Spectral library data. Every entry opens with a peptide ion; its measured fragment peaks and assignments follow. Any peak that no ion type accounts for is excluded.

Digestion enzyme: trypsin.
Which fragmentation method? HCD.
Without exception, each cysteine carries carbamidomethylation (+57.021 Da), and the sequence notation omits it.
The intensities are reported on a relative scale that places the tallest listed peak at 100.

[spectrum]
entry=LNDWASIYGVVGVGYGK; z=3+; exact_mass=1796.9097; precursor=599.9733
129.103(34.2%) "y1-H2O"
136.076(100.0%) "immonium Y"
147.114(6.5%) "y1"
157.099(6.5%) "internal-GV"
159.092(14.8%) "immonium W"
186.124(18.5%) "y2-H2O"
193.097(6.5%) "internal-YG-CO"
204.134(34.7%) "y2"
214.119(6.4%) "internal-GVG"
221.093(12.9%) "internal-YG"
228.136(3.6%) "b2"
302.113(4.0%) "internal-DW"
313.186(3.8%) "internal-GVVG"
343.161(13.5%) "b3"
349.187(6.5%) "y3-H2O"
367.197(11.9%) "y3"
377.183(5.6%) "internal-GVGY"
416.158(5.6%) "internal-NDW"
424.219(44.3%) "y4"
487.196(4.6%) "internal-NDWA"
523.288(19.0%) "y5"
580.311(68.8%) "y6"
669.301(12.4%) "b6-H2O"
679.377(35.0%) "y7"
835.468(30.6%) "y9"
998.527(5.9%) "y10"
Estimated confidence: 90%